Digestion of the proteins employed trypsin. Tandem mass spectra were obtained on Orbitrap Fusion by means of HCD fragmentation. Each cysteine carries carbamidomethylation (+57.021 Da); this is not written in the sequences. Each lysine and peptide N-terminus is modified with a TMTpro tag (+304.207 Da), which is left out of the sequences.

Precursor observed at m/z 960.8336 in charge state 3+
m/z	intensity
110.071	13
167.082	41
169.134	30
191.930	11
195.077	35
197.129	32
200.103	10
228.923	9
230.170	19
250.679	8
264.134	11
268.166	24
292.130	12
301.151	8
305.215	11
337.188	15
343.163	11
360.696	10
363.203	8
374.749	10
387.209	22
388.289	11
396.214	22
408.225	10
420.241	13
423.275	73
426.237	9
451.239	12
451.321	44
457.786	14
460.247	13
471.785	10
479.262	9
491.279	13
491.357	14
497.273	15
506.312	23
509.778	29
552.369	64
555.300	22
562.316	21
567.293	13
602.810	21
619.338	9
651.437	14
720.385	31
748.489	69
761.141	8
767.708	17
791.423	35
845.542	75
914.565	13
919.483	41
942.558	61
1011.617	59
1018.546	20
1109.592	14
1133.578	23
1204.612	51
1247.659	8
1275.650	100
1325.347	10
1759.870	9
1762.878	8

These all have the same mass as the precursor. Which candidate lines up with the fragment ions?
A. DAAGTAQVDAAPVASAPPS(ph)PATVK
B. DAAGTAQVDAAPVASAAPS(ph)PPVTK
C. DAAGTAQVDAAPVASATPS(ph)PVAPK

The answer is B, DAAGTAQVDAAPVASAAPS(ph)PPVTK. Ion types: b and y; matched: 13 for A, 20 for B and 12 for C.

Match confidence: 99%
Matched peaks: 169.13 (int PV-CO), 197.13 (int PV), 200.10 (int AQ), 268.17 (int APV), 301.15 (int TAQ), 305.22 (whole tag), 343.16 (int QVD), 374.75 (y(4)++), 420.24 (b(1)), 423.28 (y(5)++), 426.24 (int PVASA), 451.32 (y(1)), 457.79 (y(6)-H3PO4++), 491.28 (b(2)), 497.27 (int PVASAA), 506.31 (y(7)-H3PO4++), 552.37 (y(2)), 555.30 (y(7)++), 562.32 (b(3)), 619.34 (b(4)), 651.44 (y(3)), 720.39 (b(5)), 748.49 (y(4)), 791.42 (b(6)), 845.54 (y(5)), 914.57 (y(6)-H3PO4), 919.48 (b(7)), 1011.62 (y(7)-H3PO4), 1018.55 (b(8)), 1109.59 (y(7)), 1133.58 (b(9)), 1204.61 (b(10)), 1247.66 (a(11)), 1275.65 (b(11))